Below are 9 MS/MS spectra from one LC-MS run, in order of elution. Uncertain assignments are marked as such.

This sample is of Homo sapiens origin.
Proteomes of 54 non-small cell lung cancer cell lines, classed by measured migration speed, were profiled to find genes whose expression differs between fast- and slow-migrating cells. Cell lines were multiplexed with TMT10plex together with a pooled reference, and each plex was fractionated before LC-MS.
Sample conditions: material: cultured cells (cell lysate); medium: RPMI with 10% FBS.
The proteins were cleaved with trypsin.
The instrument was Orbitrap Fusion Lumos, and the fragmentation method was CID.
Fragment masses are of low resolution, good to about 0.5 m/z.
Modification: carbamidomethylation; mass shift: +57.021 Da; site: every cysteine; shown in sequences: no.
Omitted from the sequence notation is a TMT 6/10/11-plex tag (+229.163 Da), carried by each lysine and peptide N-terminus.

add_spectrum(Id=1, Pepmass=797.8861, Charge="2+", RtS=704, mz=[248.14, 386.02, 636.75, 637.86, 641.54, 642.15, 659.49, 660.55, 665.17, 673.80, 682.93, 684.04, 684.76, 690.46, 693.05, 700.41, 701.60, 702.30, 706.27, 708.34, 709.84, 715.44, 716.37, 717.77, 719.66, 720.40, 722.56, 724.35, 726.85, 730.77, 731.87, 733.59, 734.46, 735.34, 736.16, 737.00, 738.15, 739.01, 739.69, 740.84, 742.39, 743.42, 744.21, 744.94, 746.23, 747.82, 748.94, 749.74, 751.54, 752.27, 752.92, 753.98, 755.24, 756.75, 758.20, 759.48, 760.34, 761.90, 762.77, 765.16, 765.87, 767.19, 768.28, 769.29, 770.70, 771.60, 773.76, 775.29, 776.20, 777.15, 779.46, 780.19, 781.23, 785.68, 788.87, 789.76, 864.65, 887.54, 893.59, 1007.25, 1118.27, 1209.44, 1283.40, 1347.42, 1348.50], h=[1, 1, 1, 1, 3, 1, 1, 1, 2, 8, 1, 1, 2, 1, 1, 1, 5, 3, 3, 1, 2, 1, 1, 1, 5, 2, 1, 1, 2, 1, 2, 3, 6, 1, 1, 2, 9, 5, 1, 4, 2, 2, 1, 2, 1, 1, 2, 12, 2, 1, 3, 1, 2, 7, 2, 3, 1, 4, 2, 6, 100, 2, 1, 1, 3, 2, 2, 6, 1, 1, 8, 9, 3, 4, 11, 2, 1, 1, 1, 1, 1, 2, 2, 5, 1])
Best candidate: none found

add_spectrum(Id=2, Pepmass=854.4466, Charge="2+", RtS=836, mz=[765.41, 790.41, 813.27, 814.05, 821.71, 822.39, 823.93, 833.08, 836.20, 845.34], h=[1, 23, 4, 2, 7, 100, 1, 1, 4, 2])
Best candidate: TM(ox)AQHEELM(ox)K
Reliability: uncertain
Marked peaks: 765.41 = y4, 845.34 = precursor-H2O^2

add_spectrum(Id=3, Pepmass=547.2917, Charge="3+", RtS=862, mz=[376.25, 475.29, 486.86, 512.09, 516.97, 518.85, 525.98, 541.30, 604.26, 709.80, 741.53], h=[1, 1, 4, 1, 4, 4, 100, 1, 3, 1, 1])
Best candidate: M(ox)REVCDEVK
Reliability: probable
Modifications: oxidation on M1; Elemental formula: C62[13C]8H120N16[15N]2O22S2; Theoretical neutral mass: 1638.8475 Da; Cleavages seen: 1 of 8; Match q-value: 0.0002; Order taken from the database: M1-D6, E7-K9
Marked peaks: 518.85 = b6^2, 604.26 = y3

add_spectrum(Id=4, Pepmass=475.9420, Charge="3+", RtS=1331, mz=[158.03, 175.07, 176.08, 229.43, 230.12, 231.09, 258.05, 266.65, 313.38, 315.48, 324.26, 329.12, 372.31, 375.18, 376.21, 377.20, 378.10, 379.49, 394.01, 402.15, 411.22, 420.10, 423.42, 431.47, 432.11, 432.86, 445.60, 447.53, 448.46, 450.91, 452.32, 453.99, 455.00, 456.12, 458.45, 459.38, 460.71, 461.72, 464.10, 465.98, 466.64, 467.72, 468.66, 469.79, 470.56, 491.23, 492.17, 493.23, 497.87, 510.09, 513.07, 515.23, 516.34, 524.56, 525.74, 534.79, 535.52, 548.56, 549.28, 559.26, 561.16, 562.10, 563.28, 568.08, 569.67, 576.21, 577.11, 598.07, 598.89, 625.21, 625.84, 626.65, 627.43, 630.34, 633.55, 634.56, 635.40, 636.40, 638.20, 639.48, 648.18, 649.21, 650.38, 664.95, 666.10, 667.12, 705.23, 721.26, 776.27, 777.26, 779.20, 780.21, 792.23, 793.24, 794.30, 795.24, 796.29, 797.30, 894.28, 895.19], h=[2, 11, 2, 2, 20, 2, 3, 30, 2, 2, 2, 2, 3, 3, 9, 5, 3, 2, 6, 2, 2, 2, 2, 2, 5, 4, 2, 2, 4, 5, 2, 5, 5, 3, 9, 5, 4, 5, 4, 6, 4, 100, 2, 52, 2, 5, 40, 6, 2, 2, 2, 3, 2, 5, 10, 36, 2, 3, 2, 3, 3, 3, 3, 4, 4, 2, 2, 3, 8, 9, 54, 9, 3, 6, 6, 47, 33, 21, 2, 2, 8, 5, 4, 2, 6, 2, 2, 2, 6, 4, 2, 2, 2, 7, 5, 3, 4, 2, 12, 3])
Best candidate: FDSSLDRK
Reliability: uncertain
Marked peaks: 266.65 = y2^2, 376.21 = y1, 467.72 = y6^2, 469.79 = precursor-H2O^3, 492.17 = b2, 493.23 = b2+i, 525.74 = b7^2 or y7^2, 648.18 = b4-H2O, 894.28 = b6, 895.19 = b6+i

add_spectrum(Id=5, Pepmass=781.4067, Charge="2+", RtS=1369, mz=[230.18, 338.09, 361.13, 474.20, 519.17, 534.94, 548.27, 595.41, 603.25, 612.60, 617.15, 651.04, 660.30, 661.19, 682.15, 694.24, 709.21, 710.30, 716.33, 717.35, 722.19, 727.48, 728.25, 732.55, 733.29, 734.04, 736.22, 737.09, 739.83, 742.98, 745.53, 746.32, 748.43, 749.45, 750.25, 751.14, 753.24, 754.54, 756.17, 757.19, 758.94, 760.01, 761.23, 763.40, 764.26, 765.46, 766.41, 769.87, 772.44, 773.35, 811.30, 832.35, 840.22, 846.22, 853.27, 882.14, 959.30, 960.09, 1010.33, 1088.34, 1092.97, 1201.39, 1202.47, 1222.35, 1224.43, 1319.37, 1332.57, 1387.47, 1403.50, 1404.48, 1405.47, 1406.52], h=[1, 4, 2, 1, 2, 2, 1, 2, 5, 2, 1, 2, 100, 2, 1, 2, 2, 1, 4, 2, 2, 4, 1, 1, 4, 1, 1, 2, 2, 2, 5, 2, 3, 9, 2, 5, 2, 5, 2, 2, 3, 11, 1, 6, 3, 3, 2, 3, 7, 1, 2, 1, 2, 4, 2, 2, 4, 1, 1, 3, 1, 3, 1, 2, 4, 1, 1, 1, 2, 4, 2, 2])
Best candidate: MIELHNQEYR
Reliability: probable
Modifications: only the fixed ones; Elemental formula: C65[13C]4H109N18[15N]O20S; Theoretical neutral mass: 1560.7922 Da; Cleavages seen: 6 of 9; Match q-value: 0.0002; Order taken from the database: N6-E8, Y9-R10
Marked peaks: 338.09 = y2, 603.25 = b3, 709.21 = y5, 716.33 = b4, 717.35 = b4+i, 772.44 = precursor-H2O^2, 846.22 = y6, 959.30 = y7, 1088.34 = y8, 1201.39 = y9, 1202.47 = y9+i, 1224.43 = b8

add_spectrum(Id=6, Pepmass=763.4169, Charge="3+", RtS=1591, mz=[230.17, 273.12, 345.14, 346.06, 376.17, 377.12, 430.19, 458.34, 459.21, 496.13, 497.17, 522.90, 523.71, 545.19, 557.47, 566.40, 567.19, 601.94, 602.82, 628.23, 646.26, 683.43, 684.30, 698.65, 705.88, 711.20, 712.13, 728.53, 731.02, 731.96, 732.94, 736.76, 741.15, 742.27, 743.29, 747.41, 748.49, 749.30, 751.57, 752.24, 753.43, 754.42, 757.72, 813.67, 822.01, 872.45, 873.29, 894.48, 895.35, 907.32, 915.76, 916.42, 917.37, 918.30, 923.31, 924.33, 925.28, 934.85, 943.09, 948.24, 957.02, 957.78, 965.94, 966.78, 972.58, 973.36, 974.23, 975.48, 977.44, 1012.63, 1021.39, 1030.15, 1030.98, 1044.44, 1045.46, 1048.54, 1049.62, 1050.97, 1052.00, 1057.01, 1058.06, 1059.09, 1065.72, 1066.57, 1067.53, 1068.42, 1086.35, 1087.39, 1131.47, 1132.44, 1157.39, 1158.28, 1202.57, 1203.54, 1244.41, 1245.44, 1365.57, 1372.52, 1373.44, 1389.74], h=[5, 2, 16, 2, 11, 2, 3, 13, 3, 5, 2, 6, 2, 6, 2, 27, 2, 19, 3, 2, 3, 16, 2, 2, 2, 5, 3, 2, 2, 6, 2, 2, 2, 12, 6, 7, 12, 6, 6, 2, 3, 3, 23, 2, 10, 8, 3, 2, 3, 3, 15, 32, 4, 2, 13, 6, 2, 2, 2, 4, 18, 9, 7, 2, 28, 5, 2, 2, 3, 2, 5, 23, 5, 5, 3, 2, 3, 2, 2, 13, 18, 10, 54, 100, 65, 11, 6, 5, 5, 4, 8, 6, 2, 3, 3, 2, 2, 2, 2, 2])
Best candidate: unidentified

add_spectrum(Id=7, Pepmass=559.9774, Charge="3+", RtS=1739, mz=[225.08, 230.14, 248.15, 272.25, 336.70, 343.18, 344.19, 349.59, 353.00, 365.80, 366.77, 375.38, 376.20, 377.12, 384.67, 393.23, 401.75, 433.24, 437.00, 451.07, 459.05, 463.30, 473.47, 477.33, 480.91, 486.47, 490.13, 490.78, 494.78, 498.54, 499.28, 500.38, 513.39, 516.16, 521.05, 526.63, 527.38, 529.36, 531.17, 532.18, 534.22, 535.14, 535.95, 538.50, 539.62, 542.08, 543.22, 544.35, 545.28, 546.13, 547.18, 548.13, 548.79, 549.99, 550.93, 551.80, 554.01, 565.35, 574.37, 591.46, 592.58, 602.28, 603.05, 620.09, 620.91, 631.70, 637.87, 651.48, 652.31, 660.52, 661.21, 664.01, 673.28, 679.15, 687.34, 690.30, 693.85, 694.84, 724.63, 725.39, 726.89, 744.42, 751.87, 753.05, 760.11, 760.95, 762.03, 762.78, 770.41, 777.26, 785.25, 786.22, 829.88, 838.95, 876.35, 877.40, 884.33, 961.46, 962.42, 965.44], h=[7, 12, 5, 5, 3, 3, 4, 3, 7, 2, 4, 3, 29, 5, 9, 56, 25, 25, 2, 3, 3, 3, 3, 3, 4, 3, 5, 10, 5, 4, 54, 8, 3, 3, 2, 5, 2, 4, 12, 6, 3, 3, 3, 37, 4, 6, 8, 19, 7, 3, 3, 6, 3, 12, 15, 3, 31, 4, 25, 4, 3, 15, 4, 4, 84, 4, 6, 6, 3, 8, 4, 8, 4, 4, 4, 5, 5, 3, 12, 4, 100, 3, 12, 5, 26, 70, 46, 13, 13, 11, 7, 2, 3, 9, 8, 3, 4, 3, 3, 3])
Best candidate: WDRDVSQWK
Reliability: favoured
Marked peaks: 376.20 = y1, 377.12 = y1+i, 401.75 = b4^2, 531.17 = b2, 544.35 = y2-H2O, 554.01 = precursor-H2O^3, 574.37 = y7^2, 687.34 = b3, 690.30 = y3, 777.26 = y4, 876.35 = y5, 877.40 = y5+i

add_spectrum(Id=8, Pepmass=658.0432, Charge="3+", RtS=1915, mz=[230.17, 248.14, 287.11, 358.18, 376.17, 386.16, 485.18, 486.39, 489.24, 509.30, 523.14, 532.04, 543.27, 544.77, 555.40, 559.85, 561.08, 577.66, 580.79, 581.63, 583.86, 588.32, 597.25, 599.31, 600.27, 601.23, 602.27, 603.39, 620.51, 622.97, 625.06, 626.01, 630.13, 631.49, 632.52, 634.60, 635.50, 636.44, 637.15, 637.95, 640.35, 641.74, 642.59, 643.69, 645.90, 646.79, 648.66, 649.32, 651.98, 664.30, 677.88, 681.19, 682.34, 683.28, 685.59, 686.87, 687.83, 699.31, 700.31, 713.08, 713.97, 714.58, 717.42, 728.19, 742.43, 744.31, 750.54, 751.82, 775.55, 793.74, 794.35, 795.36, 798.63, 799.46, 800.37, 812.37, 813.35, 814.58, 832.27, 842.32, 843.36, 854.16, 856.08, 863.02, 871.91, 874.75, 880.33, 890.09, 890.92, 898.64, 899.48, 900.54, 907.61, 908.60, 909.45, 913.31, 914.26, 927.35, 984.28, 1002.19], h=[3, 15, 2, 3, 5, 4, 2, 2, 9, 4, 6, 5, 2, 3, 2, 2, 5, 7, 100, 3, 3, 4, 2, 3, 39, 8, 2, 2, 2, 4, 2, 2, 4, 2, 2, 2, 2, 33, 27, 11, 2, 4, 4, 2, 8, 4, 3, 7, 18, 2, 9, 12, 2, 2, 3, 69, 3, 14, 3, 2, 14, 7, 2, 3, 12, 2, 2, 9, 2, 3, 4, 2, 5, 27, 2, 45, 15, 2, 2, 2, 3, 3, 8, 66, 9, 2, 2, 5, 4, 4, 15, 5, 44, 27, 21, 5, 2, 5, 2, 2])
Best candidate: unidentified

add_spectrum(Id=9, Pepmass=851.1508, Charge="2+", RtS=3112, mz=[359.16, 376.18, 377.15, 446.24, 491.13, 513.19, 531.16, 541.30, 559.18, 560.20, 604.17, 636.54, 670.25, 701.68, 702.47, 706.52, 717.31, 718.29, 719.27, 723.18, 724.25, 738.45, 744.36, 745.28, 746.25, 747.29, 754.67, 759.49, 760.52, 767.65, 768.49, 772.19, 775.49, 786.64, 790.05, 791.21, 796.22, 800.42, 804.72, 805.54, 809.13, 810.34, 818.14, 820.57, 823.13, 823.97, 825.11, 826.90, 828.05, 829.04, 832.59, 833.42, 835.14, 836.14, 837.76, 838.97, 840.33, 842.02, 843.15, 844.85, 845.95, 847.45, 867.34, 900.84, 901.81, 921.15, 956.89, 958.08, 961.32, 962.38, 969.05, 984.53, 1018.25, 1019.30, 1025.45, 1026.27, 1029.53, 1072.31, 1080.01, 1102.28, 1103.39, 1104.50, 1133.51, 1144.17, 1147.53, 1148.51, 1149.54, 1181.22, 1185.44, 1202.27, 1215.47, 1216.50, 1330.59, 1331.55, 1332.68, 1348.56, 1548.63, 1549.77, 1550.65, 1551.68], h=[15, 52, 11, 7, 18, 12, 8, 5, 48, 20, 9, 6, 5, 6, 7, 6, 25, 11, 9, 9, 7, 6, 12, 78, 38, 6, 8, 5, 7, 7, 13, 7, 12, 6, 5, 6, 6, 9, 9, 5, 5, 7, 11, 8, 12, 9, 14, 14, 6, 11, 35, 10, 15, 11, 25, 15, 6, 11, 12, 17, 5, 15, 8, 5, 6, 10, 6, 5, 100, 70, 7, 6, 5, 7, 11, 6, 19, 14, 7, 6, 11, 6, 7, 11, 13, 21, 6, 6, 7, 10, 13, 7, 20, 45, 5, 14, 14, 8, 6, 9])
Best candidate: unidentified